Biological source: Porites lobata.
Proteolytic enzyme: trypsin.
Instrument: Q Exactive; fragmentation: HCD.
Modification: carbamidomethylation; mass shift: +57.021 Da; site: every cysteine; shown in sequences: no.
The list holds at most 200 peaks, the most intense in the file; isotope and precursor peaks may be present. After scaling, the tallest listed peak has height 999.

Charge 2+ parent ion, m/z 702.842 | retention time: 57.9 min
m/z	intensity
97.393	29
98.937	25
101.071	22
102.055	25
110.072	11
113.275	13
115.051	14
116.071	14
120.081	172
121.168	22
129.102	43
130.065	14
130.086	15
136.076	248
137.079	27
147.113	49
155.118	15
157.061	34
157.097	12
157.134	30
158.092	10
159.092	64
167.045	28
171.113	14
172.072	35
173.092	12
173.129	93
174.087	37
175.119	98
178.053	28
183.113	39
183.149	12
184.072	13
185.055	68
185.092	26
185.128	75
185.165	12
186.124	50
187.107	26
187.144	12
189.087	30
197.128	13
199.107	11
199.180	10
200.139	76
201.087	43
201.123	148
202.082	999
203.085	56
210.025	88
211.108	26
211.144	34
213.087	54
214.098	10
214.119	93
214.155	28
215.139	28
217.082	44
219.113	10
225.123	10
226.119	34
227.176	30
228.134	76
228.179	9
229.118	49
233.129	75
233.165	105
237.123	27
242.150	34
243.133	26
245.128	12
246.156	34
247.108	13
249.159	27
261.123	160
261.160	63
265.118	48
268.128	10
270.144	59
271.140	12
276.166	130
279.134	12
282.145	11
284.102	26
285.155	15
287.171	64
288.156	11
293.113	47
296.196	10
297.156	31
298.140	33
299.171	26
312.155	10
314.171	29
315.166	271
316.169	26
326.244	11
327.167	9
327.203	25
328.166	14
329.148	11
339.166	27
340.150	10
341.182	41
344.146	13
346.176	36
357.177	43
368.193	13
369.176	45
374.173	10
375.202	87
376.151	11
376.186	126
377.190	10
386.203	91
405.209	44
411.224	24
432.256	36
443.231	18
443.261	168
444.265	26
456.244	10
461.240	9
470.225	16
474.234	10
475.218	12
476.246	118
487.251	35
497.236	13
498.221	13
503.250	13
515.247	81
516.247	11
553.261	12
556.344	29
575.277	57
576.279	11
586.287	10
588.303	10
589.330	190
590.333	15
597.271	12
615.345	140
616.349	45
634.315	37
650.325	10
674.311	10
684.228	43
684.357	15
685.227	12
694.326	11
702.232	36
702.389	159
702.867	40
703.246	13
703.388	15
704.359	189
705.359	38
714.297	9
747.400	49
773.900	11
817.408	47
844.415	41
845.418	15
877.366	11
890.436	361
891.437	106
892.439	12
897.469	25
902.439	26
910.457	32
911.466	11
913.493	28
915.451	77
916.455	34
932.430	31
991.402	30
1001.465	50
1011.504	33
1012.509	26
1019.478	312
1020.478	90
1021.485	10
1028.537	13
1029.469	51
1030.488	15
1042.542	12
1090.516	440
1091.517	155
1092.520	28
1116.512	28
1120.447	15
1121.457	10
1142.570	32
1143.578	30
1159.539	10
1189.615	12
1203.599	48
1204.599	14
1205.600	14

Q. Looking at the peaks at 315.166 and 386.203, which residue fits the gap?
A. A residue mass of 71.037, that of alanine (A), matches the observed gap of 71.037.

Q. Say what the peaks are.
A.
ion	m/z
y1	175.119
y2	276.166
y3	405.209
y4	476.246
y5	589.330
y7	890.436
y8	1019.478
y9	1090.516
y10	1203.599
b2	202.082
b3	315.166
b4	386.203
b5	515.247
y1-NH3	158.092
y8-H2O	1001.465
y11-H2O++	650.325
b2-H2O	184.072
b2-NH3	185.055
b3-H2O	297.156
b3-NH3	298.140
b4-H2O	368.193
b4-NH3	369.176
b5-H2O	497.236
b5-NH3	498.221
a2	174.087
a3	287.171
a5	487.251
parent-NH3++	694.326
internal IA-CO	157.134
internal AE-CO	173.092
internal IA	185.128
internal NI-CO	200.139
internal AE	201.087
internal DI-CO	201.123
internal NI	228.134
internal DI	229.118
internal NIA	299.171
internal IAE	314.171
immonium E	102.055
immonium W	159.092
b2 isotope	203.085
b3 isotope	316.169
b5 isotope	516.247
y5 isotope	590.333
y7 isotope	891.437
y7 2nd isotope	892.439
y8 isotope	1020.478
y8 2nd isotope	1021.485
y9 isotope	1091.517
y9 2nd isotope	1092.520
y10 isotope	1204.599
y10 2nd isotope	1205.600

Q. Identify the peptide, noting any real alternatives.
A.
1. SNIAEWDIAETR | 0.99

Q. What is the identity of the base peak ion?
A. Peak m/z 202.082 -> b2: the first 2 residues (SN), charge 1+.

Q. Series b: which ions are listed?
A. b2, b3, b4 and b5.